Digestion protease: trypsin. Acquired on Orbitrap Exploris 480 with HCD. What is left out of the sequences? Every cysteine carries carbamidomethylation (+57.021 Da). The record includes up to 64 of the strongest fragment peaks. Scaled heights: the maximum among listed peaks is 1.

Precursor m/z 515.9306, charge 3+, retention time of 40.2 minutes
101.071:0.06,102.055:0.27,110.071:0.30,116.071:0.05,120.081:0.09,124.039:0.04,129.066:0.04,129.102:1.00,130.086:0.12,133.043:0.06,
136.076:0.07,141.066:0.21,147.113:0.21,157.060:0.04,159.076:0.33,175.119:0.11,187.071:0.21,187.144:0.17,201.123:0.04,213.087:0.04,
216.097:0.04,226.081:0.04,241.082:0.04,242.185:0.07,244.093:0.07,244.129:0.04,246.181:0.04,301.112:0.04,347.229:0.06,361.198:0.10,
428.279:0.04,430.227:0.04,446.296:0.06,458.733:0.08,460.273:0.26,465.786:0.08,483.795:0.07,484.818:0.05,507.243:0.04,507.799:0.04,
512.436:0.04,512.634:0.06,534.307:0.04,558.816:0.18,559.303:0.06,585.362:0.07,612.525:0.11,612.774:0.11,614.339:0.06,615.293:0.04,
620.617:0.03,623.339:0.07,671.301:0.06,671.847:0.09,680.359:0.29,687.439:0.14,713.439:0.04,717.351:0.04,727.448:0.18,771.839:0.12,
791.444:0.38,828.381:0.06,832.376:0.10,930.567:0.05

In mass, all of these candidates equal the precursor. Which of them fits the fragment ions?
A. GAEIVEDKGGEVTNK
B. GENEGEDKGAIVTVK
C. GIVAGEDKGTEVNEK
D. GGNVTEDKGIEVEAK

GENEGEDKGAIVTVK, candidate B. Matching b and y ions: 2 for A, 12 for B, 1 for C and 1 for D.

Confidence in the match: 99%
Marked peaks: 102.055 (imm E), 129.102 (y1-H2O), 130.086 (y1-NH3), 147.113 (y1), 159.076 (a2), 187.071 (b2), 246.181 (y2), 301.112 (b3), 347.229 (y3), 446.296 (y4), 465.786 (y9 2+), 558.816 (y11 2+), 623.339 (y12 2+), 671.847 (y13-NH3 2+), 680.359 (y13 2+), 687.439 (y7), 930.567 (y9)